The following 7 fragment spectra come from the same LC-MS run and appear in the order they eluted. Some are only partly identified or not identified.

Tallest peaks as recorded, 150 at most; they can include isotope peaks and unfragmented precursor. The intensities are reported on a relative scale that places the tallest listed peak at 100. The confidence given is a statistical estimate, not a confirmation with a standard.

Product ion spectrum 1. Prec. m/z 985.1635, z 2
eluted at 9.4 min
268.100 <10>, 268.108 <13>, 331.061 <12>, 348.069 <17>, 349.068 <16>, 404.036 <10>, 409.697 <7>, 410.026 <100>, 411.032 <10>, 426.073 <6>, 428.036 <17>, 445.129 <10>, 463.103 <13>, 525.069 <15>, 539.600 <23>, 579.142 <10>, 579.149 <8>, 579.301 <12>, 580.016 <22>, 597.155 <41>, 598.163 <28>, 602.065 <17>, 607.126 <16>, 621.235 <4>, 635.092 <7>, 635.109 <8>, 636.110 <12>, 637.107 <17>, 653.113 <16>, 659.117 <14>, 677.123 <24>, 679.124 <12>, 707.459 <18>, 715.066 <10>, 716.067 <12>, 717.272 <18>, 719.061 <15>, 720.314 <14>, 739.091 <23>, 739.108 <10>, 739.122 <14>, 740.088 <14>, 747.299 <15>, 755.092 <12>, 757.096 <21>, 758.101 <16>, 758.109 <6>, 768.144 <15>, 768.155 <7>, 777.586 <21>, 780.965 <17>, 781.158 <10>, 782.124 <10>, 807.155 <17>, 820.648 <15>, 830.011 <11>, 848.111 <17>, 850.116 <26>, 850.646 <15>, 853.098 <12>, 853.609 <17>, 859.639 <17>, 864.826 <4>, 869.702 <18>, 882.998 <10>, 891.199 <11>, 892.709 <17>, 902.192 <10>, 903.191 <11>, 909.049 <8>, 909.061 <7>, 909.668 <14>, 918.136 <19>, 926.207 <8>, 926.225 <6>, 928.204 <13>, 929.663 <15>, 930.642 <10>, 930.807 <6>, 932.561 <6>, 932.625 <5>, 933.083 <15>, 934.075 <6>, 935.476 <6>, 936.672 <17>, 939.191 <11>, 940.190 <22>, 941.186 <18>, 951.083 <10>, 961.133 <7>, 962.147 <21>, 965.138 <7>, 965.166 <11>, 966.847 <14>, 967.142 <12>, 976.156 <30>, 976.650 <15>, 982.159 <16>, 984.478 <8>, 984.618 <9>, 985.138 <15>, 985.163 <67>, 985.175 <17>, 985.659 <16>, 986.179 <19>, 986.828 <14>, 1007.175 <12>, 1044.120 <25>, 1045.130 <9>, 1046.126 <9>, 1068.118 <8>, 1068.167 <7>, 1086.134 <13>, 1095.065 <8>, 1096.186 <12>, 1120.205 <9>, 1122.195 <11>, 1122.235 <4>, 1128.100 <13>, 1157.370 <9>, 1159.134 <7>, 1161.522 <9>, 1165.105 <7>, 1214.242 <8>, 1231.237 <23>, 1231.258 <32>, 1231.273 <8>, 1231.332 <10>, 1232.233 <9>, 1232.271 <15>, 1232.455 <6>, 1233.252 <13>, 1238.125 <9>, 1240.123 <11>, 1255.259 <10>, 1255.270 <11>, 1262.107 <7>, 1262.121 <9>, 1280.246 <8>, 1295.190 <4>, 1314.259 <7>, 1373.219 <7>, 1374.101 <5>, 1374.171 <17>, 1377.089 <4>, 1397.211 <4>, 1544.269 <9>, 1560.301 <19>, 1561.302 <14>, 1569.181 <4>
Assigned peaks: none made
Ranking: none found

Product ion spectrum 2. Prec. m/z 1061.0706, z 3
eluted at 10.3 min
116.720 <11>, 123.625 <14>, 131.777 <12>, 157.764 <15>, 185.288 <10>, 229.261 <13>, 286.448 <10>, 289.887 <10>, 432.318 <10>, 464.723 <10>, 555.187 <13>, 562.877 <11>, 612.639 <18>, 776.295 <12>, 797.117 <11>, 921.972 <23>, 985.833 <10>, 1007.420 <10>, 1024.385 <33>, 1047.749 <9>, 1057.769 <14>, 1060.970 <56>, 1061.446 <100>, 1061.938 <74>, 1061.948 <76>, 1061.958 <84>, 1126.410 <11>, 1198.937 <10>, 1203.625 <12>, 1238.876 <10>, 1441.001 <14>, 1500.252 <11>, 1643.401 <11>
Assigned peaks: none made
Ranking: unassigned

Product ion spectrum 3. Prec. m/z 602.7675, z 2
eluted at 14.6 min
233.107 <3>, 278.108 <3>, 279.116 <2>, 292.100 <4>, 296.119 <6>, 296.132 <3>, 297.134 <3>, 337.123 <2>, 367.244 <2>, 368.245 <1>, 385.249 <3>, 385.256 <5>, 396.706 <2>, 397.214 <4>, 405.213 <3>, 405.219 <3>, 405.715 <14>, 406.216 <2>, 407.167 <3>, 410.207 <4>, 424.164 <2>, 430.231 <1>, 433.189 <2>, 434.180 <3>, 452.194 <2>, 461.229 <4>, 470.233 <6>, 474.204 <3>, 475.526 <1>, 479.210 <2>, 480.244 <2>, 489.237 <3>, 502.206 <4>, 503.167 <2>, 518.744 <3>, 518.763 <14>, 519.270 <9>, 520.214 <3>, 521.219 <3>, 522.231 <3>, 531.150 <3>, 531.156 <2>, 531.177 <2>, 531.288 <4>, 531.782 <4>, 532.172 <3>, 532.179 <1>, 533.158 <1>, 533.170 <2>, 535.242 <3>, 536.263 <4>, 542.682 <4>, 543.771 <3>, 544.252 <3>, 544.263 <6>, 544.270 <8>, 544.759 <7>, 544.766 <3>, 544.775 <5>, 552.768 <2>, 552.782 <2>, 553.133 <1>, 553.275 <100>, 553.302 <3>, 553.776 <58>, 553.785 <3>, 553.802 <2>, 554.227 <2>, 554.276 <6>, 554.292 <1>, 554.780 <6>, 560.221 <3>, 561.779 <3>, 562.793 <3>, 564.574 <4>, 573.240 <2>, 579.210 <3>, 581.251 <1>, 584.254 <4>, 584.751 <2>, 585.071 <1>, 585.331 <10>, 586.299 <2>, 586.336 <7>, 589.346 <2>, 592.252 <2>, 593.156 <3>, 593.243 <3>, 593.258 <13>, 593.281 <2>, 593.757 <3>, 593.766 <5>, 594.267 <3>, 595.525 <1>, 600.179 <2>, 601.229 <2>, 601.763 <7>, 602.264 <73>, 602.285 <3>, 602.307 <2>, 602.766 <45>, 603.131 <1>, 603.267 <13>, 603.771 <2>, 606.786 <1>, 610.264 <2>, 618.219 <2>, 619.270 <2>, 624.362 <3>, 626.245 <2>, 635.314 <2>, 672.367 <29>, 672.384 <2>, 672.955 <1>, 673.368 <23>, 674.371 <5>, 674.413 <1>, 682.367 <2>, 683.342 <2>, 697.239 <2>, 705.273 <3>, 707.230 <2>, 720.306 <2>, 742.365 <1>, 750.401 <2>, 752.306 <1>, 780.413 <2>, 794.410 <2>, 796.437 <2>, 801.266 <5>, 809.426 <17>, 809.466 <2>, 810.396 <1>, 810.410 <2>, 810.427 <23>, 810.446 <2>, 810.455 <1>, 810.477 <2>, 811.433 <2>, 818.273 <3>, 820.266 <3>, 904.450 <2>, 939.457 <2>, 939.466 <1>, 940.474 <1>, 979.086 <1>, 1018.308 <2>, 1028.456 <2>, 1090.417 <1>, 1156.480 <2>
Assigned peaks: none made
Ranking: unidentified

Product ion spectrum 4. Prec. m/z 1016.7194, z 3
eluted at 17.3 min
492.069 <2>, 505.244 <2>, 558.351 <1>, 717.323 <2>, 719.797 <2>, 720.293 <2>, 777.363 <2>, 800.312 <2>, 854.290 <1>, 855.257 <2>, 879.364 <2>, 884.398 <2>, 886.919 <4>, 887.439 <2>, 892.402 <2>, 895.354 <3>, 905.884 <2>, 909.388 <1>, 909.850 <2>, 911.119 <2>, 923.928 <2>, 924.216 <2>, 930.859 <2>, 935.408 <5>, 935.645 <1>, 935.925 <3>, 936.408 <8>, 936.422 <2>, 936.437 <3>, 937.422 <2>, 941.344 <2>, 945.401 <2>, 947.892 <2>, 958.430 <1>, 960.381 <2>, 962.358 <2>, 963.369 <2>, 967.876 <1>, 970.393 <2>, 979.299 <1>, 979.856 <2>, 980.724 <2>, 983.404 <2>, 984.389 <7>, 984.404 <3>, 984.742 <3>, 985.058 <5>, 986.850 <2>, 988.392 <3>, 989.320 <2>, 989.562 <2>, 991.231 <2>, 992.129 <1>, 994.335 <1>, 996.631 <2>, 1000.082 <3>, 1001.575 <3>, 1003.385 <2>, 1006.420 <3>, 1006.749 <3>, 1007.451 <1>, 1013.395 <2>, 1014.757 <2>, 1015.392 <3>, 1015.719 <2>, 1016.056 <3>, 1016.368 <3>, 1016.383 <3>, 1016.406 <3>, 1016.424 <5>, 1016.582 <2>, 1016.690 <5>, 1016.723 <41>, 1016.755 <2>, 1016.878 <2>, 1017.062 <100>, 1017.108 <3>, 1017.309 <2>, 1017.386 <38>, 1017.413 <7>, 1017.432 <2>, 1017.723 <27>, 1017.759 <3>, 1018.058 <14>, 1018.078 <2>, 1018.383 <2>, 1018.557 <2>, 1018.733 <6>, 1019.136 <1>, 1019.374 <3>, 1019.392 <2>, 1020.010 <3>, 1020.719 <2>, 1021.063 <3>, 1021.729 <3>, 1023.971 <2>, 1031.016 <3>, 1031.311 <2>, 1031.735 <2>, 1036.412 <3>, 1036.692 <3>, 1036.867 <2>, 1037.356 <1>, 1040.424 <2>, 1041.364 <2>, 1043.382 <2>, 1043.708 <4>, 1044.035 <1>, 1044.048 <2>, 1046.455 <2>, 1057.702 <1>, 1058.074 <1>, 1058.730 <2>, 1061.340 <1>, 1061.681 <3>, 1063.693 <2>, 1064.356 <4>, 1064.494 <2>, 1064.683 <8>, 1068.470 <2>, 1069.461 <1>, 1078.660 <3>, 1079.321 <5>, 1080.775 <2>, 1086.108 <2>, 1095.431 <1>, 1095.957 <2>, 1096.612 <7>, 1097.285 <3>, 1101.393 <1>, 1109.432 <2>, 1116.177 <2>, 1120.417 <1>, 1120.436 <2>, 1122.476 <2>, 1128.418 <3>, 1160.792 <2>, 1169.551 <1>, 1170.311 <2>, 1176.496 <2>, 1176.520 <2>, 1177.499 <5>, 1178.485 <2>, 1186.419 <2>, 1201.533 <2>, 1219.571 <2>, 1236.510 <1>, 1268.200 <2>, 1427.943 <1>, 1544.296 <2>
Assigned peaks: none made
Ranking: unidentified

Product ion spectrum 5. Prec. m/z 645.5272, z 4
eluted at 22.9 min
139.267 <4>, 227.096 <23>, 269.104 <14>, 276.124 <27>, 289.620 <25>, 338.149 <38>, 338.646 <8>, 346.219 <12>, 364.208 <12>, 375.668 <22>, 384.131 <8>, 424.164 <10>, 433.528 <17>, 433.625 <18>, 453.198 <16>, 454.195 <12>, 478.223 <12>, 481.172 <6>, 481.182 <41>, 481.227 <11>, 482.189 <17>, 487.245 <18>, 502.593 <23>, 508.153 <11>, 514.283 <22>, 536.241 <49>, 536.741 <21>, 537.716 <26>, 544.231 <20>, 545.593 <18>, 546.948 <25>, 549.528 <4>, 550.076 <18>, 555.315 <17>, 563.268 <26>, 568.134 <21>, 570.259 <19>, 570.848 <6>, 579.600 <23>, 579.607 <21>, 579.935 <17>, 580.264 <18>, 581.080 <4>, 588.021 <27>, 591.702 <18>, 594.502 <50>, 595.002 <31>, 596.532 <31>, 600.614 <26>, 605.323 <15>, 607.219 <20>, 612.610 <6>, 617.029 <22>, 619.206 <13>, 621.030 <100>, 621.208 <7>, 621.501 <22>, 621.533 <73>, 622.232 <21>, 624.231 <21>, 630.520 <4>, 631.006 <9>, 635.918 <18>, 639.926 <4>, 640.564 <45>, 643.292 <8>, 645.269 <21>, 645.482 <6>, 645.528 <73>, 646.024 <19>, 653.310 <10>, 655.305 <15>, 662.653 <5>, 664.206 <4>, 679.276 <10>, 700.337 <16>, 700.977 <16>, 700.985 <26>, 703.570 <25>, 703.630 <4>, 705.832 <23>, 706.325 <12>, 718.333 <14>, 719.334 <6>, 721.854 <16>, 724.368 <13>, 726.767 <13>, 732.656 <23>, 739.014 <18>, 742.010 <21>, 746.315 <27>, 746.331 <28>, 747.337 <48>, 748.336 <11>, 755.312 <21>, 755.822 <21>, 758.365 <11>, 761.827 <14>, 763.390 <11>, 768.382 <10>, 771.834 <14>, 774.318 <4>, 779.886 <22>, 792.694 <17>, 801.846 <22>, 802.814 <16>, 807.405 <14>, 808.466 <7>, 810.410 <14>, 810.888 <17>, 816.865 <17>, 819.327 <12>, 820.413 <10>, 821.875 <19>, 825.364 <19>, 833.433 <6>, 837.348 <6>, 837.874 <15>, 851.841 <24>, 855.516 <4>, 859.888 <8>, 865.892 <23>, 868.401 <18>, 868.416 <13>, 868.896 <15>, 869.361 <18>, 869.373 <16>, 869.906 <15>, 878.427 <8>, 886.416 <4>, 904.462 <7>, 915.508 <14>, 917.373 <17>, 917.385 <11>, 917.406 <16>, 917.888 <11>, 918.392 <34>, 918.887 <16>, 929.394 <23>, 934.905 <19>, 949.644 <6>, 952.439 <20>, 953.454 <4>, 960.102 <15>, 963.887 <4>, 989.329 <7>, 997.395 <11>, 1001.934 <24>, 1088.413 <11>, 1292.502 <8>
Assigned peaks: none made
Ranking: unidentified

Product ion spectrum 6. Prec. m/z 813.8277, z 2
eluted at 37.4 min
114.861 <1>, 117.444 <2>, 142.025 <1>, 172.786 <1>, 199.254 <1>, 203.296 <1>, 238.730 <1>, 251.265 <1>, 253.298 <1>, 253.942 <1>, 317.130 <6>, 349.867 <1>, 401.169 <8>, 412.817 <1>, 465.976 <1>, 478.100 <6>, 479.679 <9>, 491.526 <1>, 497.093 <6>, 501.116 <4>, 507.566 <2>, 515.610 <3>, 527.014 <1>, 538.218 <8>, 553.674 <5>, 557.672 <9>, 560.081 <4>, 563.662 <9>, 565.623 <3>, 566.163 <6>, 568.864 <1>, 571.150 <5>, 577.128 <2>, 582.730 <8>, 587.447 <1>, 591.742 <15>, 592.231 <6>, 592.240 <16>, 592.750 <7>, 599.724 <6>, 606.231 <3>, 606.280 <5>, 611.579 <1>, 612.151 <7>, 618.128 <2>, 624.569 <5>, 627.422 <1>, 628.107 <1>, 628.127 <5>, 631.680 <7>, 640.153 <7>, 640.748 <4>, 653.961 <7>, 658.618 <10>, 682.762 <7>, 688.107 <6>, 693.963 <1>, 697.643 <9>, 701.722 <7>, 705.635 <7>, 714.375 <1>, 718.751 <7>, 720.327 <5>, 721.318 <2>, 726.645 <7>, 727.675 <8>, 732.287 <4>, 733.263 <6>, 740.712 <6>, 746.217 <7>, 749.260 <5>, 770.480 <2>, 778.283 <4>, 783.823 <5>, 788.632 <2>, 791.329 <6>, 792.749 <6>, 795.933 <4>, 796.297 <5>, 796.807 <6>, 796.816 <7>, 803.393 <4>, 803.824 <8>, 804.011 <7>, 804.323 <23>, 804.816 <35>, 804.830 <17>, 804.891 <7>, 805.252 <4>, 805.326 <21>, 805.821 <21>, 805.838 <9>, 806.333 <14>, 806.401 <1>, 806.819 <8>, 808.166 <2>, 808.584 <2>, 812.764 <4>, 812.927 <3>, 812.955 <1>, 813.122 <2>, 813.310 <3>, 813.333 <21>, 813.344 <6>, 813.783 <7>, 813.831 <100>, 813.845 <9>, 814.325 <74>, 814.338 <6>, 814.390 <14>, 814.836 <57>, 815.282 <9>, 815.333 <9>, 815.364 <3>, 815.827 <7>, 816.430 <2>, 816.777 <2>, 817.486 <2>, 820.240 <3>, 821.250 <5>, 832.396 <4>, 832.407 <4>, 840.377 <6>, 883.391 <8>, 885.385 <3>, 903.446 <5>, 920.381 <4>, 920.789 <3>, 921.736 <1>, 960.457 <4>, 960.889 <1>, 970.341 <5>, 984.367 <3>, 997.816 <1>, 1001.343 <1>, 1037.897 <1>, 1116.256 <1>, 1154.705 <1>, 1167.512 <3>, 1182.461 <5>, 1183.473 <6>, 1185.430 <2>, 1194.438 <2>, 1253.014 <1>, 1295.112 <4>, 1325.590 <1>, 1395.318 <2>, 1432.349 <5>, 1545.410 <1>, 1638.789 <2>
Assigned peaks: none made
Ranking: none found

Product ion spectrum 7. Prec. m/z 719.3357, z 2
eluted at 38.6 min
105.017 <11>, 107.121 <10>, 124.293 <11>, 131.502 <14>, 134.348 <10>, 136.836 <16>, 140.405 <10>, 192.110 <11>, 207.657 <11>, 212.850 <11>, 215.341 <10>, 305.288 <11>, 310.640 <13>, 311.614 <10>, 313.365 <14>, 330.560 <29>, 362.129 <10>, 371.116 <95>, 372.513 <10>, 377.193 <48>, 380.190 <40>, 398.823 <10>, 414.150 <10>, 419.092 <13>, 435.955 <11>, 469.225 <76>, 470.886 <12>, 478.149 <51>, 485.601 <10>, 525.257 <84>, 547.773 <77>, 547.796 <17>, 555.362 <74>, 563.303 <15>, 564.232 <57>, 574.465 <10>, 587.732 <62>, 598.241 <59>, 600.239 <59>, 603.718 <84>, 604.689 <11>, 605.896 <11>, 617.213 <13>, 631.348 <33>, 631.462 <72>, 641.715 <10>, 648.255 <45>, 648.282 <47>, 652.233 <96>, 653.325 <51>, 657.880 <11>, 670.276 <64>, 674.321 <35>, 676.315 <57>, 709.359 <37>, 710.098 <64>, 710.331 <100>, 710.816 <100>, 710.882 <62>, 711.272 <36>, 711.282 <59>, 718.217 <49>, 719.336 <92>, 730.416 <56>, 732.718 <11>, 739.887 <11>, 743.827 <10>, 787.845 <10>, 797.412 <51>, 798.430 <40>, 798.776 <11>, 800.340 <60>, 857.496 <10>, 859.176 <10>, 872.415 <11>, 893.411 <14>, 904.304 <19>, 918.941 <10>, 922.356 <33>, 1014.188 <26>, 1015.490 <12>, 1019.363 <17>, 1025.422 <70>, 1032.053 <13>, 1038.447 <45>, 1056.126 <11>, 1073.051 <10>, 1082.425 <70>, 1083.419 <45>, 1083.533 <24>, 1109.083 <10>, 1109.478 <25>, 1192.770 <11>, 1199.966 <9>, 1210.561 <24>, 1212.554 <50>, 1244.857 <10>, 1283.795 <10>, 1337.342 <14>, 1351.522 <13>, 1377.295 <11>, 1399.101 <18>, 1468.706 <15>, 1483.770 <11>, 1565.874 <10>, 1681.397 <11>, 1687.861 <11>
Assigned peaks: none made
Ranking: no peptide assigned

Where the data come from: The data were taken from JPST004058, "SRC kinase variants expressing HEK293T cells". The sample was taken from Homo sapiens. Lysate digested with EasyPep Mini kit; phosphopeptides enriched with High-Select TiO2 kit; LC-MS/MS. Experimental condition: strain: HEK293T; material: cell lysate; extract: TiO2 phosphopeptide enrichment. Proteolysis: trypsin.